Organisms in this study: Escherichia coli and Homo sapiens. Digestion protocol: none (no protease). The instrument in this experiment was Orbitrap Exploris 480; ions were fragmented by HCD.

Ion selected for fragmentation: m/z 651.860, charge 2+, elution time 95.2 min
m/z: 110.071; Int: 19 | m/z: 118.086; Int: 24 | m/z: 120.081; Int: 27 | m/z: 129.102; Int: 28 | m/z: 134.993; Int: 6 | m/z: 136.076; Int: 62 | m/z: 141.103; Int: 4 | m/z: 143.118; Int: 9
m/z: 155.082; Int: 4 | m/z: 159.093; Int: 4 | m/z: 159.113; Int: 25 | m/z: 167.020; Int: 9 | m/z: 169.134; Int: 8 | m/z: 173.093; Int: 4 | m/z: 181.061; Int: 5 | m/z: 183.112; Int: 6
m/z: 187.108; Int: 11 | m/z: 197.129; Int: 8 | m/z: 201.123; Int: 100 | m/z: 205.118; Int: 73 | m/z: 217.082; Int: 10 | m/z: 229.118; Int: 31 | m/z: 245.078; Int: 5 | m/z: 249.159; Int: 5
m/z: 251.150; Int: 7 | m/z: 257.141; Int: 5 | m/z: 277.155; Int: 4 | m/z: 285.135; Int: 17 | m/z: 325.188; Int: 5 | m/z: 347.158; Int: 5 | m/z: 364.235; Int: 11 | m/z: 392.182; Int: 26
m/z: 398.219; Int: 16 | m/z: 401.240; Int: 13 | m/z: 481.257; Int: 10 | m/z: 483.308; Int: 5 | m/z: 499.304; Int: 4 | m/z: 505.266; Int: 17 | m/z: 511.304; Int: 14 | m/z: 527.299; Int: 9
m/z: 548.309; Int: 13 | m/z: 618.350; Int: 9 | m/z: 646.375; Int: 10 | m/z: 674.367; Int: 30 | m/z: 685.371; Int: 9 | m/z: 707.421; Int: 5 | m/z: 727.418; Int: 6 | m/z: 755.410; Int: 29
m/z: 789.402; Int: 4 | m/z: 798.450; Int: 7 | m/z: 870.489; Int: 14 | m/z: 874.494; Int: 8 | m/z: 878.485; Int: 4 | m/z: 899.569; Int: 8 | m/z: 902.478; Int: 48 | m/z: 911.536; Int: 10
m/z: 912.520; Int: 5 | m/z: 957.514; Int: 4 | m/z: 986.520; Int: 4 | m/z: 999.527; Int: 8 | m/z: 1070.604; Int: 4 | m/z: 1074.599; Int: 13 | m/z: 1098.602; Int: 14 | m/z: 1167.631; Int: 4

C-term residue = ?
V, valine.

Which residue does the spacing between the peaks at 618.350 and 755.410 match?
The spacing comes out at 137.060. That corresponds to histidine (H), residue mass 137.059.

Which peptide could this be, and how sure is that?
DLYLIHFPVSV
Conf.: 99%

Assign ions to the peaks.
immonium H = 110.07; y1+ = 118.09; immonium F = 120.08; immonium Y = 136.08; int PV-CO = 169.13; y2-H2O+ = 187.11; int PV = 197.13; a2+ = 201.12; y2+ = 205.12; b2+ = 229.12; int LY-CO = 249.16; int IH = 251.15; int HF-CO = 257.14; int LY = 277.16; int HF = 285.14; int LIH = 364.24; b3+ = 392.18; int IHF = 398.22; y4+ = 401.24; int HFPV = 481.26; b4+ = 505.27; int LIHF = 511.30; int YLIH = 527.30; y5+ = 548.31; b5+ = 618.35; y6+ = 685.37; a6+ = 727.42; b6+ = 755.41; y7+ = 798.45; b7+ = 902.48; y8+ = 911.54; b8+ = 999.53; a9+ = 1070.60; y9+ = 1074.60; b9+ = 1098.60; b10-H2O+ = 1167.63